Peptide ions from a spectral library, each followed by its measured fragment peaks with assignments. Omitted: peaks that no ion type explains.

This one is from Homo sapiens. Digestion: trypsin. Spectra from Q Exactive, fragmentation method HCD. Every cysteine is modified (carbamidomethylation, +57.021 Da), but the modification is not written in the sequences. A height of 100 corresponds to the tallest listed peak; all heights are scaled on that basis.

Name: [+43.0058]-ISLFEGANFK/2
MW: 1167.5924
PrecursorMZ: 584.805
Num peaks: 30
129.102 100 a1+
130.086 3 y1-NH3+
147.112 12 y1+
157.097 35 b1+
173.128 18 internal SL-CO
183.113 12 internal SL-H2O
201.123 11 internal SL
226.119 28 b2-H2O+
233.165 10 internal LF-CO
243.109 4 internal GAN
244.129 48 b2+
249.122 4 internal FE-CO
261.159 3 internal LF
277.118 5 internal FE
294.181 13 y2+
316.130 2 internal FEG-H2O
334.138 3 internal FEG
339.202 22 b3-H2O+
357.213 9 b3+
391.199 3 y3-NH3+
408.224 16 y3+
462.235 3 y4-NH3+
479.261 2 y4+
536.283 34 y5+
647.320 3 y6-H2O+
665.322 29 y6+
794.381 2 y7-H2O+
812.393 52 y7+
925.480 12 y8+
1012.511 30 y9+
Confidence: 85%

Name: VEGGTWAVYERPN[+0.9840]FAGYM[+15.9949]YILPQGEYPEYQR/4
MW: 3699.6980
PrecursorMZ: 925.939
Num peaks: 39
136.076 100 Imm-Y
159.091 13 Imm-W
175.119 17 y1+
201.123 21 a2+
226.118 20 internal PQ
227.102 8 internal PE
229.118 15 b2+
249.160 10 internal YI-CO
258.144 13 a3+
277.155 7 internal YI
283.110 6 internal YM[+15.9949]-CO
283.140 6 internal PQG
286.140 9 b3+
292.130 9 internal YQ
311.105 5 internal YM[+15.9949]
346.672 8 y5++
412.181 10 internal PQGE
466.242 9 y3+
612.277 6 b6-H2O+
633.791 34 y10++
683.312 11 b7-H2O+
692.336 43 y5+
701.325 9 b7+
782.379 8 b8-H2O+
800.391 9 b8+
855.398 19 y6+
868.409 19 b16++
945.448 6 b9-H2O+
949.942 14 b17++
984.443 8 y7+
1023.464 18 b18++
1041.463 28 y8+
1092.495 5 b10+
1104.998 7 b19++
1152.505 6 y9-NH3+
1169.525 7 y9+
1248.600 11 b11+
1266.574 64 y10+
1379.655 7 y11+
Confidence: 90%